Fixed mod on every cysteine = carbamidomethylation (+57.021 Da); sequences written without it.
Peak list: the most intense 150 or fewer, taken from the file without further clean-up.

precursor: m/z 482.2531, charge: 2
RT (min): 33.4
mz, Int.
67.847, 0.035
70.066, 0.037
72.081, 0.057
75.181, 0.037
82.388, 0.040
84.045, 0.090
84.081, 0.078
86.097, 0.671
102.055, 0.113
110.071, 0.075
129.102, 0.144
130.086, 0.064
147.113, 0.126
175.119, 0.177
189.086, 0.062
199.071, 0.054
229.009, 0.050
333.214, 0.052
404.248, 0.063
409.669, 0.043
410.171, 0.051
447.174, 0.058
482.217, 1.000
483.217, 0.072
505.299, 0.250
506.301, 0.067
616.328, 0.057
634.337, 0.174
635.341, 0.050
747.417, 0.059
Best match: ESLETASVK
Estimated probability: 99%
Modifications: none | Theoretical neutral mass: 962.4920 Da | Error: -0.4 ppm | Explained intensity: 57% | Cleavages seen: 6 of 8 | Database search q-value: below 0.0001 | Species: Bacillus atrophaeus | Neutral mass: 962.492 Da
Annotated peaks:
  147.113 y1 +K
  333.214 y3 +SV
  404.248 y4 +A
  505.299 y5 +T
  634.337 y6 +E
  747.417 y7 +L
  129.102 y1-18
  130.086 y1-17
  616.328 y6-18
  199.071 b2-18
  102.055 a1
  189.086 a2
  72.081 V immonium
  84.045 E-18 immonium
  84.081 K-17 immonium
  86.097 L/I immonium
  506.301 y5 13C
  635.341 y6 13C

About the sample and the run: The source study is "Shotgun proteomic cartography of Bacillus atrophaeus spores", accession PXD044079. Biological source: Bacillus atrophaeus ATCC 9372. Conditions of this sample: strain: ATCC 9372; material: spores; extract: SDS-PAGE single band, trypsin digest. The protein sample was treated with trypsin for digestion. Recorded on Q Exactive HF.